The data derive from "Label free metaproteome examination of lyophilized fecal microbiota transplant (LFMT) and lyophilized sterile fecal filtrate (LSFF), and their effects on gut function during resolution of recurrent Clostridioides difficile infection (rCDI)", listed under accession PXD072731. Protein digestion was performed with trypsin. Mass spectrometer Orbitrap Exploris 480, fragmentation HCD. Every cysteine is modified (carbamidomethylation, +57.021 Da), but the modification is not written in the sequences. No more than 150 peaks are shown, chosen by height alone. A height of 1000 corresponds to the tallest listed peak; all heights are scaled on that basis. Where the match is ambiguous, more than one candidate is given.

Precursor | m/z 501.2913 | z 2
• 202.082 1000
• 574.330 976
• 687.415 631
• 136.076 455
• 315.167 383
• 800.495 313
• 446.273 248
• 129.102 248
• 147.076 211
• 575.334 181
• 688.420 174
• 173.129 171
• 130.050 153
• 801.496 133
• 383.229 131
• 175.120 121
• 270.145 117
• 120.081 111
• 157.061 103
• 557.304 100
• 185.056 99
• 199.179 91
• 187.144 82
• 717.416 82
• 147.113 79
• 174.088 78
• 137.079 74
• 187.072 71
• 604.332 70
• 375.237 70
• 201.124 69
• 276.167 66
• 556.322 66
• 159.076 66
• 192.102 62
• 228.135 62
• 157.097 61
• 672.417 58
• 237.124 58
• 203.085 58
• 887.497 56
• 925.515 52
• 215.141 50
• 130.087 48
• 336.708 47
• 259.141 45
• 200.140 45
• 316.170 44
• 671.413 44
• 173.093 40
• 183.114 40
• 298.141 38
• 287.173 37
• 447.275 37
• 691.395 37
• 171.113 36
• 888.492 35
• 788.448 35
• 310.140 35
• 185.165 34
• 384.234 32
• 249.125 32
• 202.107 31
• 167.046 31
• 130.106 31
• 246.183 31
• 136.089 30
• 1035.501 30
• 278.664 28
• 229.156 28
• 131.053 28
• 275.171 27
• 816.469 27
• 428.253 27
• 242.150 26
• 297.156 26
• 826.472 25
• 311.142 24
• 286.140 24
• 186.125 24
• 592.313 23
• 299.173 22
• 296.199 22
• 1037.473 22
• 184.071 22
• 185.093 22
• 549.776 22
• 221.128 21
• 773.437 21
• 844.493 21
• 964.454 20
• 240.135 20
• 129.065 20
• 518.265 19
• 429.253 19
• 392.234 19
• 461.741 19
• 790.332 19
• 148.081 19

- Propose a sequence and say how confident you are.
  SNLIQAVTR - very strong, 99%

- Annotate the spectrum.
  171.113 internal AV, 173.129 internal VT-28, 174.088 a2, 175.120 y1, 183.114 internal VT-18, 184.071 b2-18, 185.056 b2-17, 200.140 internal NL-28, 201.124 internal VT, 202.082 b2, 203.085 b2 isotope, 228.135 internal NL, 242.150 internal IQ, 259.141 y2-17, 276.167 y2, 278.664 y5-18^2, 287.173 a3, 297.156 b3-18, 298.141 b3-17, 299.173 internal QAV, 315.167 b3, 316.170 b3 isotope, 375.237 y3, 428.253 b4, 446.273 y4, 447.275 y4 isotope, 556.322 y5-18, 557.304 y5-17, 574.330 y5, 575.334 y5 isotope, 687.415 y6, 688.420 y6 isotope, 800.495 y7, 801.496 y7 isotope

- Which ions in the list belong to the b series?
  b2, b3 and b4.

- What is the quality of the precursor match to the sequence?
  The computed m/z is 501.2905; the error is therefore +1.5 ppm.

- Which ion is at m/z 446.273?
  The peak at m/z 446.273 belongs to y4, i.e. the last 4 residues (AVTR), charge 1+.